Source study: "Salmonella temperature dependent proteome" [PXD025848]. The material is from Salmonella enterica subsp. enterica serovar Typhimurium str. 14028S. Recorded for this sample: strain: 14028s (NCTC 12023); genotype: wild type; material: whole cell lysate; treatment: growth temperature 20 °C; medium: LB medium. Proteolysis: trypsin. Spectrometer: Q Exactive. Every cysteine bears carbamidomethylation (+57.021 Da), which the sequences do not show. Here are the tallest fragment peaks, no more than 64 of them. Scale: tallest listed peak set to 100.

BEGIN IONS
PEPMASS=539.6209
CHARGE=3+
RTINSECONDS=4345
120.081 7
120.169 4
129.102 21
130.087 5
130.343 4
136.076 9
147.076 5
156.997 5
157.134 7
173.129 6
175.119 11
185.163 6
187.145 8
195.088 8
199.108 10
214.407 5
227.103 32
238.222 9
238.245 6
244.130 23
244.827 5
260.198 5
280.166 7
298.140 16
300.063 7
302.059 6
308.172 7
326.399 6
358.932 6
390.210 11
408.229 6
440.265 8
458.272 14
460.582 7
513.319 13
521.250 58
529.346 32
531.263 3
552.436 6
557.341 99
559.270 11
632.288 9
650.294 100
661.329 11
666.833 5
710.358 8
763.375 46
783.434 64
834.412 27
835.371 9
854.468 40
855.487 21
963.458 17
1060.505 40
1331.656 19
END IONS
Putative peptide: RISTVPEAIEMQSR [confident, 99%]
Modified residues: none; Elemental formula: C67H117N21O23S; Error: +3.5 ppm; Share of listed intensity explained: 67%; Bond coverage: 9 of 13; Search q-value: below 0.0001; Measured neutral mass: 1615.841 Da; Residues the ladder does not order: R1-T4, Q12-S13
Fragment assignments:
175.119,y1
390.210,y3
521.250,y4
650.294,y5
763.375,y6
834.412,y7
963.458,y8
1060.505,y9
458.272,b4
557.341,b5
783.434,b7
854.468,b8
632.288,y5-18
440.265,b4-18
529.346,a5
199.108,PE-28 internal
227.103,PE internal
298.140,PEA internal